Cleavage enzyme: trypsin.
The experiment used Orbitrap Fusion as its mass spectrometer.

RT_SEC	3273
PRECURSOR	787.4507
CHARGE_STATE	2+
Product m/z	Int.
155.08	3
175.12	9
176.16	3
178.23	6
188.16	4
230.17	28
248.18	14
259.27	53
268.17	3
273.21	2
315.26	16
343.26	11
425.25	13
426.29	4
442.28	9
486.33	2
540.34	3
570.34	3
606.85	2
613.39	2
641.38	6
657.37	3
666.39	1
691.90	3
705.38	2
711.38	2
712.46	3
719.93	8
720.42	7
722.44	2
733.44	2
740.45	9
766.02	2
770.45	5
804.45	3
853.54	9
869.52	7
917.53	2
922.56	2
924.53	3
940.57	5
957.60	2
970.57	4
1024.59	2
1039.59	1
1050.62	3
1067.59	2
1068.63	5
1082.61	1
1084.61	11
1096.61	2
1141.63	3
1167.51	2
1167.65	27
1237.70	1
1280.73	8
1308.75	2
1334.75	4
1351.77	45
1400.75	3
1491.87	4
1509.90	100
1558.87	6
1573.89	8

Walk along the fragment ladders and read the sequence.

Since the precursor at m/z 787.4507 has charge 2+, its neutral mass is 1572.887 Da.

For the y series, read from the C-terminus and start from water plus a proton (19.018):
y1 175.12: +156.10 = R
y 442.28: +267.16 = a gap that this step does not resolve
y 570.34: +128.06 = Q
y 657.37: +87.03 = S
y 770.45: +113.08 = L/I
y 869.52: +99.07 = V
y 970.57: +101.05 = T
y 1084.61: +114.04 = N
Remainder from the last y ion to MH+: 489.28 = tentatively L/I + M(+15.99), or P + Y, after taking off the terminal +229.16, order unknown

In the b series, reading runs from the N-terminus and begins at a proton (1.007):
b1 343.26: +342.25 = L/I with the terminal +229.16
b 705.38: +362.12 = a gap that this step does not resolve
b 804.45: +99.07 = V
b 917.53: +113.08 = L/I

Joining the ladders at b 343.26 and y 1084.61: 147.03 = M(+15.99)

That gives (tmt)-LM(ox)NTVLSQ[267.16]R; these steps do not settle the rest. L = Leu or Ile.

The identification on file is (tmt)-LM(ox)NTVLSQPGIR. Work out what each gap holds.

Gap 267.16 -> PGI (267.158)
The whole peptide comes to 1572.886 Da, against 1572.887 measured.

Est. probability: 99%
Assigned peaks: 175.12 y1, 442.28 y4, 570.34 y5, 657.37 y6, 770.45 y7, 869.52 y8, 970.57 y9, 1084.61 y10, 343.26 b1, 705.38 b4, 804.45 b5, 917.53 b6, 425.25 y4-NH3, 1067.59 y10-NH3, 1167.65 y11-CH4SO, 426.29 b2-CH4SO, 540.34 b3-CH4SO, 641.38 b4-CH4SO, 740.45 b5-CH4SO, 853.54 b6-CH4SO, 940.57 b7-CH4SO, 1068.63 b8-CH4SO, 315.26 a1, 1573.89 parent, 230.17 tag ion